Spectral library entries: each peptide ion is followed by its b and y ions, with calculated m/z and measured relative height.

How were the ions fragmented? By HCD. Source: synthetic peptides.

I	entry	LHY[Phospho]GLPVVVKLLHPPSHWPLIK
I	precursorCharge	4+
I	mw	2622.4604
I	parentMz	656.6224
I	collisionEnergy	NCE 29
Ion m/z;INTENSITY;Annotation
147.113;24;y1
251.150;30;b2
260.197;6;y2
381.173;10;b6^2
430.707;7;b7^2
470.334;14;y4
489.282;8;y8^2
537.808;100;y9^2
588.694;10;y15^3
606.338;10;y10^2
650.365;13;b11^2
654.068;8;y17^3
664.285;45;b5
718.719;16;b18^3
719.422;28;y12^2
775.436;57;b13^2
783.469;33;y13^2
788.764;14;b20^3
791.780;12;y20^3
826.459;10;b21^3
833.004;29;y14^2
860.407;38;b7
882.538;23;y15^2
959.475;17;b8
977.557;10;y8
1058.543;13;b9
1074.609;18;y9

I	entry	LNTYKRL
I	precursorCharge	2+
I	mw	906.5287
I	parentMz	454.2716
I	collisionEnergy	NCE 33
Ion m/z;INTENSITY;Annotation
132.102;3;y1
228.134;30;b2
288.203;12;y2
290.184;3;y4^2
329.182;6;b3
340.708;22;y5^2
388.724;25;b6^2
397.730;61;y6^2
416.298;28;y3
579.361;51;y4
680.409;100;y5
776.441;9;b6
794.452;60;y6

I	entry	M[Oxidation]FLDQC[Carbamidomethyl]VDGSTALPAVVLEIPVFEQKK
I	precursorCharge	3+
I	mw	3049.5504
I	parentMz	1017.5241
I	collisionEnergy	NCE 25
Ion m/z;INTENSITY;Annotation
147.113;6;y1
295.111;33;b2
403.266;6;y3
408.195;39;b3
523.222;19;b4
532.309;5;y4
615.858;8;y10^2
651.281;15;b5
665.392;14;y11^2
679.377;6;y5
714.927;6;y12^2
798.972;72;y14^2
811.311;14;b6
855.514;9;y15^2
875.499;100;y7
891.032;12;y16^2
910.380;12;b7
941.556;13;y17^2
985.072;15;y18^2
988.583;29;y8
1013.583;30;y19^2
1025.407;12;b8
1071.096;55;y20^2
1082.428;4;b9
1117.625;37;y9
1120.630;40;y21^2
1169.460;4;b10
1200.646;42;y22^2
1230.709;39;y10
1264.675;14;y23^2
1322.189;45;y24^2
1329.778;31;y11
1341.545;15;b12
1378.731;15;y25^2
1428.846;8;y12
1454.629;42;b13
1499.883;5;y13
1596.936;38;y14

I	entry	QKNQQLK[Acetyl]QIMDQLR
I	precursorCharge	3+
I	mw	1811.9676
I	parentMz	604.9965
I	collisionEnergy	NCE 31
Ion m/z;INTENSITY;Annotation
175.119;31;y1
288.203;13;y2
416.262;25;y3
455.759;4;b7^2
499.262;3;b4
531.289;36;y4
537.292;5;y8^2
627.321;3;b5
662.329;100;y5
740.405;26;b6
775.413;69;y6
842.962;3;y13^2
903.472;63;y7
910.510;4;b7
1038.569;10;b8
1073.577;23;y8

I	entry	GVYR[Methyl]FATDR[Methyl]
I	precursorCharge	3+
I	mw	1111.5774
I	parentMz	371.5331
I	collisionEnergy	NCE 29
Ion m/z;INTENSITY;Annotation
157.097;6;b2
189.135;23;y1
304.162;3;y2
397.219;6;y6^2
405.209;10;y3
476.246;7;y4
478.751;100;y7^2
490.277;2;b4
528.285;1;y8^2
623.315;16;y5

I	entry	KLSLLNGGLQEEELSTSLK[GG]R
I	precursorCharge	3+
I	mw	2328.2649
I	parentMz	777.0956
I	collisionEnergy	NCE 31
Ion m/z;INTENSITY;Annotation
175.119;12;y1
242.186;3;b2
329.218;2;b3
359.714;1;y5^2
392.240;3;b8^2
403.230;3;y6^2
417.257;10;y2
442.302;5;b4
448.782;2;b9^2
459.772;2;y7^2
512.811;4;b10^2
530.341;12;y3
555.386;9;b5
577.332;11;b11^2
617.373;32;y4
641.854;10;b12^2
669.429;5;b6
706.375;11;b13^2
718.421;44;y5
762.917;2;b14^2
783.472;14;b8
805.453;100;y6
887.950;2;y15^2
896.556;24;b9
918.537;40;y7
944.492;2;y16^2
1024.615;17;b10
1047.579;22;y8
1153.658;10;b11
1176.622;13;y9
1282.700;5;b12
1305.664;8;y10
1411.743;12;b13
1433.723;2;y11